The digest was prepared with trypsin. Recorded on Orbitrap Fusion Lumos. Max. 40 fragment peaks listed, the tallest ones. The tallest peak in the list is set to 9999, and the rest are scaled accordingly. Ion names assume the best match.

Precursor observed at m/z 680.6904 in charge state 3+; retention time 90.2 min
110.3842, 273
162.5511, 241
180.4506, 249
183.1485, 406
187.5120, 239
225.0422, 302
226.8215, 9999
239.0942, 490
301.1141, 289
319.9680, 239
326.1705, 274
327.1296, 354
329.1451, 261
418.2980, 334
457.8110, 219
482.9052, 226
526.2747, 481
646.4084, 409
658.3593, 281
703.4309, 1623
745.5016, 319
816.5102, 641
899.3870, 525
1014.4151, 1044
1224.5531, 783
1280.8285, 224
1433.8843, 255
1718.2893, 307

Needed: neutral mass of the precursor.
2039.049 Da; that is (m/z − 1.00728) times 3.

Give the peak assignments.
526.2747 = y4+ | 899.3870 = y7+ +EED | 1014.4151 = y8+ +D | 1224.5531 = y10+ +PI | 418.2980 = b1+ +[+304.2071]-L | 646.4084 = b3+ +LN[+0.9840] | 703.4309 = b4+ +G | 816.5102 = b5+ +I | 326.1705 = internal-PID

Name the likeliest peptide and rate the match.
- [+304.2071]-LLN[+0.9840]GIPIDEEDFFGR, 98%